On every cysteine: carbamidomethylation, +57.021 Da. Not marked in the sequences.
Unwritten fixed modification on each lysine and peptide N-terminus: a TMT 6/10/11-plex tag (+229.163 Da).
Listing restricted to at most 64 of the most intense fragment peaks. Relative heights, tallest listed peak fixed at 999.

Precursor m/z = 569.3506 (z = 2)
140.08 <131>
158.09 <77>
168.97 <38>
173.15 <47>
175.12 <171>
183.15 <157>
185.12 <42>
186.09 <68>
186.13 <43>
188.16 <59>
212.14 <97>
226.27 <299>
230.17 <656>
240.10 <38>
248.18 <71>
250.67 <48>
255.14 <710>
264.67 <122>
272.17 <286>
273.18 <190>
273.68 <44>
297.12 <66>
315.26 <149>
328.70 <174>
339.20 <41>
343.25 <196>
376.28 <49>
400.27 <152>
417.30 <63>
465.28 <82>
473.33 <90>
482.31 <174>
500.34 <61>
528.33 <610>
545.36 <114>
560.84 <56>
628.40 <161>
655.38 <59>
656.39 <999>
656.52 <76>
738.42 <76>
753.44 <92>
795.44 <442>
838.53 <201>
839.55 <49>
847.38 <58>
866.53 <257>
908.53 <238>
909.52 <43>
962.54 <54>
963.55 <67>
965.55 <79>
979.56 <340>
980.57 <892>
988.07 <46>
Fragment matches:
158.09	y1-NH3
175.12	y1
186.09	int(GQ)
230.17	cleaved tag
255.14	y2-NH3
272.17	y2
315.26	a1
339.20	int(QPL)
343.25	b1
400.27	b2
465.28	y4-NH3
482.31	y4
500.34	a3
528.33	b3
560.84	precursor-NH3²⁺
628.40	a4
656.39	b4
738.42	y6
753.44	b5
795.44	y7
838.53	a6
866.53	b6
Possible sequences:
1. LGQQPLPR 0.99
Modified residues: only the fixed ones | Chemical formula: C48[13C]4H89N14[15N]O13 | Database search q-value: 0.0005 | Protein match: Tumor suppressor ARF (CDKN2A, Q8N726) | Protein positions: 55-62 | Organism: Homo sapiens | Order taken from the database: none

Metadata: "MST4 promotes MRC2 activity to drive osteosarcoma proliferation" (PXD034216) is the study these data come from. The sample analysed here came from Homo sapiens. Sample details: strain: SaOS-2; material: osteosarcoma cells; tmt mix: MST4 overexpression and empty vector control, three replicates each. Proteins were proteolysed with trypsin. The fragmentation method was HCD, and the measurements were made on Orbitrap Fusion.